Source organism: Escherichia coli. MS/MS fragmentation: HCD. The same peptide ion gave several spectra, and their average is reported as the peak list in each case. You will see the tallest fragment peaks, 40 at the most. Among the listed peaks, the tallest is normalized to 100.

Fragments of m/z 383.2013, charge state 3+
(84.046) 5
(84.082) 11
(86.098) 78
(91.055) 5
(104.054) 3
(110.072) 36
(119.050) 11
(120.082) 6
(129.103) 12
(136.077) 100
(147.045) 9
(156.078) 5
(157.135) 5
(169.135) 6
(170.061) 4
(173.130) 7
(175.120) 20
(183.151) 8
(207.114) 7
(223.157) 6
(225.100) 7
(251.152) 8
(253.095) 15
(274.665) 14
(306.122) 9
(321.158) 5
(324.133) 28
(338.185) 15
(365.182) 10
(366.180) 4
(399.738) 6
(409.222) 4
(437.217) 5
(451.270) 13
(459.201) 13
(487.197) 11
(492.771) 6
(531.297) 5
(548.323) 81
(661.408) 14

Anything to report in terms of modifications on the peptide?
None.

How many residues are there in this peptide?
It has 9 residues.

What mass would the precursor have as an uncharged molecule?
1146.582 Da, i.e. (m/z − 1.00728) × 3.

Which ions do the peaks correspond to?
mz,ion
175.12,y1
338.19,y2
451.27,y3
548.32,y4
274.67,y4++
661.41,y5
399.74,y6++
492.77,y8++
487.20,b4
321.16,y2-NH3
531.30,y4-NH3
207.11,a2
459.20,a4
223.16,HL-CO internal
225.10,DH-CO internal
251.15,HL internal
253.10,DH internal
324.13,ADH internal
366.18,DHL internal
437.22,ADHL internal
86.10,imm. L/I
110.07,imm. H
136.08,imm. Y

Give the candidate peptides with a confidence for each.
1. YADHLPLYR (firm, 99%)

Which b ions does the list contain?
b4.

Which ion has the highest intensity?
The ion imm. Y accounts for m/z 136.077: the immonium ion of tyrosine.

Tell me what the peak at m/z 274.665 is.
Assignment for m/z 274.665: y4++, i.e. the last 4 residues (PLYR), charge 2+.

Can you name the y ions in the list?
y1, y2, y3, y4, y5, y6 and y8.